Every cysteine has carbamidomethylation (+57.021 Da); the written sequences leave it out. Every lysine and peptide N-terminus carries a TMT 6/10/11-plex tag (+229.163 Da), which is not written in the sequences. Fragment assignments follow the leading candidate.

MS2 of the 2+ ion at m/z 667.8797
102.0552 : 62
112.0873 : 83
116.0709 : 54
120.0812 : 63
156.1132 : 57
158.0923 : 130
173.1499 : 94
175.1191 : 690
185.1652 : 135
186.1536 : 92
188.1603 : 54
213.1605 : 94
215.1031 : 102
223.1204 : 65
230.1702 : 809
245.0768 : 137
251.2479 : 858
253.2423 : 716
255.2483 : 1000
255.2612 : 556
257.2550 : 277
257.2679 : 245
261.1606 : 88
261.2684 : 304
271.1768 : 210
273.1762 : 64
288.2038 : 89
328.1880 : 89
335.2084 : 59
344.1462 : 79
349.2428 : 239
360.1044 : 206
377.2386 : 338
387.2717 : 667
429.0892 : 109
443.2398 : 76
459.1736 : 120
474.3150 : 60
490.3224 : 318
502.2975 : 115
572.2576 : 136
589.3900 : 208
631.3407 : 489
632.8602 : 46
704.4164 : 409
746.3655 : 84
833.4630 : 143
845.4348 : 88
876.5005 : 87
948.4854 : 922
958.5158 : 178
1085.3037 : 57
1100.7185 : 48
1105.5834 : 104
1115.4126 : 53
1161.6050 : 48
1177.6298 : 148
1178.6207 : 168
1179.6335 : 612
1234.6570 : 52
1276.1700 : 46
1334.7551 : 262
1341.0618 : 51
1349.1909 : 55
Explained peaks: immonium E (102.0552), immonium R-NH3 (112.0873), immonium F (120.0812), y1-NH3 (158.0923), y1 (175.1191), whole tag (230.1702), y2-NH3 (271.1768), y2 (288.2038), internal LVD (328.1880), internal VDE (344.1462), a1 (349.2428), internal DED (360.1044), b1 (377.2386), y3 (387.2717), internal VDED (459.1736), b2 (490.3224), y4 (502.2975), b3 (589.3900), y5 (631.3407), b4 (704.4164), y6 (746.3655), b5 (833.4630), y7 (845.4348), b6 (948.4854), y8 (958.5158), precursor (1334.7551)
Candidates, best first:
- FLVDEDVLR: 99%
Mods: only the fixed ones
Error: +0.3 ppm
Precursor neutral mass: 1333.745 Da

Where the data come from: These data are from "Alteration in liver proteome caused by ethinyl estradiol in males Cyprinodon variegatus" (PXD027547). The sample was obtained from Cyprinodon variegatus. Conditions of this sample: run type: fraction series; material: liver; sex: male; TMT mix: 5 ethinyl estradiol 100 ng/L pools and 5 solvent control (DMSO) pools; time: 7 days exposure. The protease used was trypsin. Mass spectrometer used: LTQ Orbitrap Elite.